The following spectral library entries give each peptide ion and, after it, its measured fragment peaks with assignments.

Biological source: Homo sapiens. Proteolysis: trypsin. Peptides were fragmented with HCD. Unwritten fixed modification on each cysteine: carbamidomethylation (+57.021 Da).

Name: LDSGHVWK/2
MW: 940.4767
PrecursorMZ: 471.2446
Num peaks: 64
110.0700 19 immonium H
129.1010 41 y(1)-H2O
130.0648 8
130.0850 35 y(1)-NH3
132.0796 6
147.1116 47 y(1)
157.1335 13
159.0915 21 immonium W
167.0925 7 GH-CO internal
170.0601 6
175.1187 7
183.1127 40
183.1490 7
195.0873 12 GH internal
201.1232 59 a(2)
209.1395 8 HV-CO internal
229.1181 42 b(2)
237.1342 13 HV internal
244.1653 35
264.1088 10 SGH-H2O internal
267.1082 6
274.1187 8
282.1194 82 SGH internal
285.1631 10 y(4)++
286.1548 9 VW internal
288.1699 8
294.1555 16 GHV internal
313.6738 12 y(5)++
316.1649 10 y(2)-NH3
322.1877 7
333.1917 53 y(2)
353.1929 21
357.1895 22 y(6)++
369.1512 26
378.1950 15
379.1360 11
381.1875 68 SGHV internal
397.1459 99 DSGH internal
414.7027 11 y(7)++
432.2594 32 y(3)
439.7347 6
442.3137 10
450.2076 6
468.2196 34
478.2039 11
482.2352 19 a(5)
492.2206 6 b(5)-H2O
496.2144 100
510.2297 21 b(5)
539.2721 8
556.2764 7
567.2655 15
569.3190 15 y(4)
581.3051 12 a(6)
609.3004 11 b(6)
616.3043 7
618.3237 5
626.3401 19 y(5)
654.2987 10
682.2934 21
695.3608 8 y(6)-H2O
713.3721 75 y(6)
810.3882 16 y(7)-H2O
828.3986 95 y(7)
Match confidence: 99%

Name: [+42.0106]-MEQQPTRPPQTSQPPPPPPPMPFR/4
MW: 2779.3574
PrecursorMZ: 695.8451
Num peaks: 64
120.0811 14 immonium F
126.0551 15
129.0657 12
136.0753 11
146.0634 18 a(1)
167.1175 10 PP-CO internal
174.0585 30 b(1)
195.1131 16 PP internal
214.1176 10
219.1000 11
231.0964 10
239.1134 12
240.0978 68 EQ-H2O internal
257.1238 28 QQ internal
258.1079 38 EQ internal
296.1507 13
303.1010 26 b(2)
320.1276 14
324.1445 47
351.1283 12
368.1570 21 EQQ-H2O internal
369.1396 15
372.6972 15 y(6)++
373.1896 18
386.1674 18 EQQ internal
421.2224 29 y(7)++
431.1608 17 b(3)
469.7491 48 y(8)++
471.2134 17
488.2569 14
497.2603 20
518.2769 66 y(9)++
545.7868 31
559.2111 20
566.8021 43 y(10)++
594.3120 25
615.3284 71 y(11)++
616.8151 12
621.2941 10
625.3163 20
639.3068 28 PPQTSQ internal
642.8400 24
647.3312 28 y(5)
668.3275 16
681.3343 13
689.8389 21
691.3659 12
698.3581 9
744.3845 63 y(6)
778.4113 13
822.3803 23
841.4380 100 y(7)
913.4189 35 b(7)
921.4459 38
934.4752 9 y(17)++
938.4915 99 y(8)
965.5203 21
975.5018 15
993.5104 81
1035.5457 71 y(9)
1104.5393 9
1121.5737 13
1132.5995 41 y(10)
1229.6504 16 y(11)
Match confidence: 99%

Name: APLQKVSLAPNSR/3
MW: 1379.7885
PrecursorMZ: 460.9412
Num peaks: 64
110.0723 5
126.0561 11
129.1034 25
136.0771 8
141.1034 15 a(2)
143.1192 14
154.0513 7
157.1348 5
169.0986 12 b(2)
171.0780 7
173.1302 7
175.1205 12 y(1)
183.1508 10 PL-CO internal
184.1095 5 PN-CO internal
189.0887 18
211.1459 8 PL internal
212.1048 11 PN internal
217.0838 8
226.1568 14
237.1288 30 y(4)++
239.1516 5
240.1357 6
242.1525 7 LQ internal
243.1607 6
249.1620 10
257.1626 6 QK internal
258.1457 6
272.6481 5 y(5)++
274.1052 8
339.2050 11 PLQ internal
359.0305 7
360.2021 11
369.7525 6
376.1966 10 y(3)
405.2709 9
437.2606 18 y(12)+++
445.2654 8
448.7689 5
456.2216 6 y(4)-NH3
467.3002 4 PLQK internal
473.2508 100 y(4)
485.3128 15
486.2987 7
500.2650 5
518.2731 25
538.3348 6 b(5)
541.3154 8 y(10)-H2O++
541.8101 9 y(10)-NH3++
543.2944 5
544.2887 29 y(5)
548.3610 6
556.3501 6
561.3455 6
606.8641 6 y(11)++
645.3616 13
655.3906 5 y(12)++
657.3746 11 y(6)
667.3943 6
677.4090 8
724.4405 5 b(7)
744.4055 28 y(7)
843.4767 13 y(8)
896.5281 10
971.5709 9 y(9)
Match confidence: 99%

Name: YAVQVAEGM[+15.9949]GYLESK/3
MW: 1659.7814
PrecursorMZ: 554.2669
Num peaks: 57
102.0555 10 immonium E
102.0918 6
114.4699 4
123.4622 4
124.0397 6
129.1023 6 y(1)-H2O
136.0758 100 immonium Y
147.1129 7 y(1)
158.5947 4
171.1129 7 AV internal
173.0925 5 y(3)-H2O++
174.5146 4
193.0979 5
200.1394 7 VQ-CO internal
201.0871 7 AE internal
202.1075 6
205.0630 4 GM[+15.9949] internal
207.1130 38 a(2)
228.1346 26 VQ internal
234.1448 37 y(2)
235.1073 29 b(2)
256.4111 4
285.3847 4
289.1545 5
296.5941 4
299.1712 18 AVQ internal
326.2070 16
334.1763 25 b(3)
345.1765 9 y(3)-H2O
363.1872 16 y(3)
369.0904 4
373.2070 4
390.2019 6
398.2410 5 AVQV internal
414.2080 4
418.7098 6
441.6592 5
444.2459 8
451.5439 5
462.2348 27 b(4)
474.2278 6
476.2725 27 y(4)
522.1229 5
527.7386 5
543.2910 5 b(5)-H2O
557.3281 15
561.3048 17 b(5)
630.6459 4
668.4327 6
696.3574 52 y(6)
794.0425 5
836.4119 10 y(8)-CH4SO
859.1224 5
900.4109 22 y(8)
965.4468 6 b(9)
1100.4854 6 y(10)
1251.3807 5
Match confidence: 99%